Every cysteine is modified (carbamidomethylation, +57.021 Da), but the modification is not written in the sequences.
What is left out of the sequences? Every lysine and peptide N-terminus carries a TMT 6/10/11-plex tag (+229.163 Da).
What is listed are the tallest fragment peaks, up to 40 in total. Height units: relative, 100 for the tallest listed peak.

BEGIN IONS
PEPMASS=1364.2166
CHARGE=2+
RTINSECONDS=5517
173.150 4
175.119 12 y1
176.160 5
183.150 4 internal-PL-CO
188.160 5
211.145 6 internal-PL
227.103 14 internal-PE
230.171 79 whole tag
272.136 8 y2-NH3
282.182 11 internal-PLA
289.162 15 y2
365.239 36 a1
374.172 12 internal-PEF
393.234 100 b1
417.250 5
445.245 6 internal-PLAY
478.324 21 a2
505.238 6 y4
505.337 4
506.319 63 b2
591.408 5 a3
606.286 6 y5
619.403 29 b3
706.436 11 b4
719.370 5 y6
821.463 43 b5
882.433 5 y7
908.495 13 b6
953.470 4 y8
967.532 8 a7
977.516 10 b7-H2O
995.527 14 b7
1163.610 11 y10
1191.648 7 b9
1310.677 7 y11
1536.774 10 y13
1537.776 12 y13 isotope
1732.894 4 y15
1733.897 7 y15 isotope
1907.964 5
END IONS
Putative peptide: YILSDSSPVPEFPLAYLTSENR, 0.99
Calculated monoisotopic mass: 2726.4006 Da
Explained intensity: 96%
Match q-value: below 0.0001
Protein match: Carnitine O-palmitoyltransferase 2, mitochondrial (Cpt2, P52825)
Protein positions: 275-296
Protein's organism: Mus musculus

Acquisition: Sample organism: Mus musculus. Sample conditions: material: skeletal muscle. The protease used was trypsin. Note that the instrument was Q Exactive HF.